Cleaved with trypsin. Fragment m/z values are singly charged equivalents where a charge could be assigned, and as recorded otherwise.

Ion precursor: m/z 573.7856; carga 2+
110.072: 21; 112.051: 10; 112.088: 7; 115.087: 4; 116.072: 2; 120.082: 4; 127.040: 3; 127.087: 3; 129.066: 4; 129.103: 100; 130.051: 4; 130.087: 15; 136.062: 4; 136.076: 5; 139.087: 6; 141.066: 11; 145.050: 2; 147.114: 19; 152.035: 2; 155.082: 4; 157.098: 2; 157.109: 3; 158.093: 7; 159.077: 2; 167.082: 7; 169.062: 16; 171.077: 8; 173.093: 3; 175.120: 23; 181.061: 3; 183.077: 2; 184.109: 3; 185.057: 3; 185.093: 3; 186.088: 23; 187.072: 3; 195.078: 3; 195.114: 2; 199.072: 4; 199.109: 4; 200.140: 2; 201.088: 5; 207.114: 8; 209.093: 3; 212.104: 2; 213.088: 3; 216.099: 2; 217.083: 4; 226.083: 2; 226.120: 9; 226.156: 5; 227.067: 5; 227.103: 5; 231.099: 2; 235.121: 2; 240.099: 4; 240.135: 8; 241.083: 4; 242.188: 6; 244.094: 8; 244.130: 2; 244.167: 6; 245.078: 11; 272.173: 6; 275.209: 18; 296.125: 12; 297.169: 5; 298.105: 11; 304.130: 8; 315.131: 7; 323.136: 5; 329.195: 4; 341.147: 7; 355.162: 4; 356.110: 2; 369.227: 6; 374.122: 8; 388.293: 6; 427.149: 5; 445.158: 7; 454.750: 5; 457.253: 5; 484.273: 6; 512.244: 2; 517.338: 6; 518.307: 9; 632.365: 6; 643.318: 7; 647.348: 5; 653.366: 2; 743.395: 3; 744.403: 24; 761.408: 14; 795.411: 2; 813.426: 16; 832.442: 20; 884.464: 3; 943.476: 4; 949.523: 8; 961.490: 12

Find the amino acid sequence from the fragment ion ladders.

The neutral mass of the precursor (m/z 573.7856, 2+) is 1145.557 Da.

y ladder as read from the C-terminus, with water plus a proton (19.018) as the base:
y1 147.114: +128.096 = K
y2 275.209: +128.095 = K
y3 388.293: +113.084 = L/I
y4 517.338: +129.045 = E
y5 632.365: +115.027 = D
y6 761.408: +129.043 = E
y7 832.442: +71.034 = A
y8 961.490: +129.048 = E
Last y -> MH+ (whole peptide): 185.07 = possibly A + N, or G + Q

Take a proton (1.007) as the start and read the b series from the N-terminus:
b2 186.088: +185.081 = possibly A + N, or G + Q
b3 315.131: +129.043 = E

The steps fix <gap 185.081>EAEDELKK, where a mass stands for residues that they leave open. L is written for L/I.

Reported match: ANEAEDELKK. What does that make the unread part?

- AN: calculated 185.080, observed 185.081
Calculated mass 1145.556 Da; observed 1145.557 Da.

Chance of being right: 0.99
Annotated peaks: 129.10: y(1)-H2O+, 130.09: y(1)-NH3+, 147.11: y(1)+, 158.09: a(2)+, 169.06: b(2)-NH3+, 186.09: b(2)+, 275.21: y(2)+, 298.11: b(3)-NH3+, 315.13: b(3)+, 356.11: int. EDE-H2O, 374.12: int. EDE, 388.29: y(3)+, 445.16: int. EAED, 517.34: y(4)+, 632.37: y(5)+, 743.40: y(6)-H2O+, 761.41: y(6)+, 832.44: y(7)+, 943.48: y(8)-H2O+, 961.49: y(8)+